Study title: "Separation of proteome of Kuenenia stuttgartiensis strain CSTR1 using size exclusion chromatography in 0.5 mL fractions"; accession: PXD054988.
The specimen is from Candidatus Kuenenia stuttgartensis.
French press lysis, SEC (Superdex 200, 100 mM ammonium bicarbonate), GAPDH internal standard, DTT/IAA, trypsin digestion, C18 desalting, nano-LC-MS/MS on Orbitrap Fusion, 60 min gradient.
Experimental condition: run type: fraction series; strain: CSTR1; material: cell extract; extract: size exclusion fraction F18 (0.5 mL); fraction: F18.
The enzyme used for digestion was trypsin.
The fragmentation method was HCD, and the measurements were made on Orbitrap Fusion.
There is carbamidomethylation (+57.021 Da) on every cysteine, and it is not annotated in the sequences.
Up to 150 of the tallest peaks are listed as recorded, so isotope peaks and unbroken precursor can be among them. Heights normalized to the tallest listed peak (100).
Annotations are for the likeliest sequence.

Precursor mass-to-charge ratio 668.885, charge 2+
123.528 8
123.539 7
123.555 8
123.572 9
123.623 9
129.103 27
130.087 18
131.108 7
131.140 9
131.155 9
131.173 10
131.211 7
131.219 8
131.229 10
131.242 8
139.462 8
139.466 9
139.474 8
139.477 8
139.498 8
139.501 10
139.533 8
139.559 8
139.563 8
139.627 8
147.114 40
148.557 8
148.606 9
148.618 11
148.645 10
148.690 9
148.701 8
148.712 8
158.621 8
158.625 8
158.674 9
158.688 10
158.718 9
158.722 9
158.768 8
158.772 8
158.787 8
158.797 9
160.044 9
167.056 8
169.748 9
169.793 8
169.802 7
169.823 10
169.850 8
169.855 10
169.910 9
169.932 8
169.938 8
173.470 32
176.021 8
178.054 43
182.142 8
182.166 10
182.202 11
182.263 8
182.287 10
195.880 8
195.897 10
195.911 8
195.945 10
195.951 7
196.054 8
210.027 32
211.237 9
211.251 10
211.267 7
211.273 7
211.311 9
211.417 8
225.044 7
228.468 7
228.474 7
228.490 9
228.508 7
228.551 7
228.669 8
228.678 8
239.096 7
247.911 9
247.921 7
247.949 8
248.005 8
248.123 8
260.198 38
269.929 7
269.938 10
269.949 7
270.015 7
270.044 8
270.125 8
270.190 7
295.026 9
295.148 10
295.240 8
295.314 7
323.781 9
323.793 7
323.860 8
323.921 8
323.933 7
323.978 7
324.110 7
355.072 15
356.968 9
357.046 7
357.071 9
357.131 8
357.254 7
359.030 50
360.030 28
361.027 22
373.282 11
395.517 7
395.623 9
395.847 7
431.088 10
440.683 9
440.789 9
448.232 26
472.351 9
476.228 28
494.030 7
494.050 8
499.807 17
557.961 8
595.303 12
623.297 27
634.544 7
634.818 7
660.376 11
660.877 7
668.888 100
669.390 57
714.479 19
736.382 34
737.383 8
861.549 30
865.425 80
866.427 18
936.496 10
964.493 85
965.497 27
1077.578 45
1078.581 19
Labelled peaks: 668.888 [prec(2+)] | 964.493 [b8] | 865.425 [b7] | 669.390 [prec(2+) 13C] | 1077.578 [b9] | 147.114 [y1] | 260.198 [y2] | 736.382 [b6] | 861.549 [y7] | 476.228 [b4] | 965.497 [b8 13C] | 623.297 [b5] | 129.103 [y1-18] | 448.232 [a4] | 714.479 [y6] | 1078.581 [b9 13C] | 866.427 [b7 13C] | 130.087 [y1-17] | 499.807 [y8(2+)] | 595.303 [a5] | 660.376 [prec-17(2+)] | 373.282 [y3] | 936.496 [a8] | 472.351 [y4] | 737.383 [b6 13C] | 660.877 [prec-17(2+) 13C]
Best hit: [Gln->pyro-Glu]-QINHFIEVLLK - 0.99
Modifications: cyclisation to pyroglutamate on the N-terminus
Share of listed intensity explained: 40%
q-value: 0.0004
Protein: Similar to phosphoheptose isomerase (gmhA, Q1Q6W1)
Protein positions: 27-37
Protein's organism: Kuenenia stuttgartiensis
Order taken from the database: Q1-N3